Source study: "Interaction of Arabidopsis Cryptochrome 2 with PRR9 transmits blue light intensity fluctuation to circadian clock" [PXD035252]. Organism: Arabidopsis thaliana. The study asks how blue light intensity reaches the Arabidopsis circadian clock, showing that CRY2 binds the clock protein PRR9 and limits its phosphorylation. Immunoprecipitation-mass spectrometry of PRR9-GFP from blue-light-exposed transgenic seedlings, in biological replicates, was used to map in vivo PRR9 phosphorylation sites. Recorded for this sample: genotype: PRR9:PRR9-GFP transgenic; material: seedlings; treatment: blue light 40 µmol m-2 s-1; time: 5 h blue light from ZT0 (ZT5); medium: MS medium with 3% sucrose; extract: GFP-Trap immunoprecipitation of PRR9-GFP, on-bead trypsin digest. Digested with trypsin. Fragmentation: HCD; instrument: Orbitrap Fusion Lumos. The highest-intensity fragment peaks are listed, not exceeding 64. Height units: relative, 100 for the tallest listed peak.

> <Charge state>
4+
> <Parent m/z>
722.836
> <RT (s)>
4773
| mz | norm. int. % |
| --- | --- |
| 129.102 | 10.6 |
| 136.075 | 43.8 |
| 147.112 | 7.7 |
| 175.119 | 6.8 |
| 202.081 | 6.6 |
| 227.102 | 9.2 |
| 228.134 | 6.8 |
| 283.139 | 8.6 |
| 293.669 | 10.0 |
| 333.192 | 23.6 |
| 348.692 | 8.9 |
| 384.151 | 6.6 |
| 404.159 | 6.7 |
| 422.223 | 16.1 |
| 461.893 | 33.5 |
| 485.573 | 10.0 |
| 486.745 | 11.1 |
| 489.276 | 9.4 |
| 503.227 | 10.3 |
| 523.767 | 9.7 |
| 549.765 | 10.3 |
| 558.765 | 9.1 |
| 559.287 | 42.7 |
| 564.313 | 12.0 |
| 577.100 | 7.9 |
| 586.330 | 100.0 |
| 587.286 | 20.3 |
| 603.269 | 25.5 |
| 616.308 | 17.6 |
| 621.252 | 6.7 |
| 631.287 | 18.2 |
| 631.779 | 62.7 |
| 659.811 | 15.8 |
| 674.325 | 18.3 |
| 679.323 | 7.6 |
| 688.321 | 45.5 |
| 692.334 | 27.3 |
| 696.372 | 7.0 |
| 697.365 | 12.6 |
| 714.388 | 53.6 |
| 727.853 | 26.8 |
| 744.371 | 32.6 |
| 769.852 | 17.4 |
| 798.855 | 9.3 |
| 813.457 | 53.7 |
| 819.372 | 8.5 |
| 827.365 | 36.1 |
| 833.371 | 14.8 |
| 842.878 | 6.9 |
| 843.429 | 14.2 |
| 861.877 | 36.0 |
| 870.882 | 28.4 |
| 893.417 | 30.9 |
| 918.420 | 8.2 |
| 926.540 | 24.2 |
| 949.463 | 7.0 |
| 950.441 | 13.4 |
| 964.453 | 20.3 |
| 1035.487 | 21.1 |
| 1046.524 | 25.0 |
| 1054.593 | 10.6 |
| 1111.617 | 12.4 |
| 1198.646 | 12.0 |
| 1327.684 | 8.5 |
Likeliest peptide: VGGTNHSH[+57.0215]ATQDLYDSIAAGNYPEWK, probability 0.10; alternatively VGGTNH[+57.0215]SHATQDLYDSIAAGNYPEWK, probability 0.10; alternatively [+57.0215]-VGGTNHSHATQDLYDSIAAGNYPEWK, probability 0.10
Peak labels (top candidate): 129.10 is a(2), 136.08 is Imm-Y, 147.11 is y(1), 333.19 is y(2), 559.29 is y(4), 631.78 is b(12)(2+), 688.32 is b(13)(2+), 769.85 is b(14)(2+), 819.37 is y(6)-17, 827.37 is b(15)(2+), 861.88 is b(16)-18(2+), 870.88 is b(16)(2+), 893.42 is y(7), 918.42 is b(9), 964.45 is y(8), 1035.49 is y(9)